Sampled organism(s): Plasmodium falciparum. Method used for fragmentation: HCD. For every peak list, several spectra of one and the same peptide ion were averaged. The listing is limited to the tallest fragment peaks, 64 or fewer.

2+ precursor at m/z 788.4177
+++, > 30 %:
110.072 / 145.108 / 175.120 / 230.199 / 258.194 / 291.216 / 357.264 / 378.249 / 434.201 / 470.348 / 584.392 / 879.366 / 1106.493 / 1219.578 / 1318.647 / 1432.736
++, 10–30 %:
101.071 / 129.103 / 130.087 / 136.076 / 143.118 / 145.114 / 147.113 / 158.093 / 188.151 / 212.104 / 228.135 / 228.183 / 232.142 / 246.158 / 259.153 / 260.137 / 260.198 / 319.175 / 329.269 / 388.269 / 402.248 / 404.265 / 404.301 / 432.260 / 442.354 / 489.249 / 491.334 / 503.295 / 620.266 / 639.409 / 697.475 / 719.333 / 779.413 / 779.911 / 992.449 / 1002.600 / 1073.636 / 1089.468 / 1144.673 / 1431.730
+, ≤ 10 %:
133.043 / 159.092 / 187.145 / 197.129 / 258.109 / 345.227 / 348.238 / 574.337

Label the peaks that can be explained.
175.120 [y1 +R]; 434.201 [y4 +SGD]; 620.266 [y6 +GE]; 719.333 [y7 +V]; 879.366 [y8 +C[Carbamidomethyl]]; 992.449 [y9 +I]; 1106.493 [y10 +N]; 1219.578 [y11 +L]; 1318.647 [y12 +V]; 258.194 [b1 +[iTRAQ4plex]-L]; 357.264 [b2 +V]; 470.348 [b3 +L]; 584.392 [b4 +N]; 697.475 [b5 +I]; 158.093 [y1-NH3]; 1089.468 [y10-NH3]; 230.199 [a1]; 329.269 [a2]; 442.354 [a3]; 779.413 [prec-H2O^2]; 779.911 [prec-NH3^2]; 228.135 [int(LN)]; 133.043 [imm C(cam)]; 145.108 [tag ion]

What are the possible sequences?
* [iTRAQ4plex]-LVLNIC[Carbamidomethyl]VGESGDR - 99%

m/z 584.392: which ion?
m/z 584.392 is due to b4, that is, the first 4 residues (LVLN), charge 1+.

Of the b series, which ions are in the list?
b1, b2, b3, b4 and b5.

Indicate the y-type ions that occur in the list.
y1, y4, y6, y7, y8, y9, y10, y11 and y12.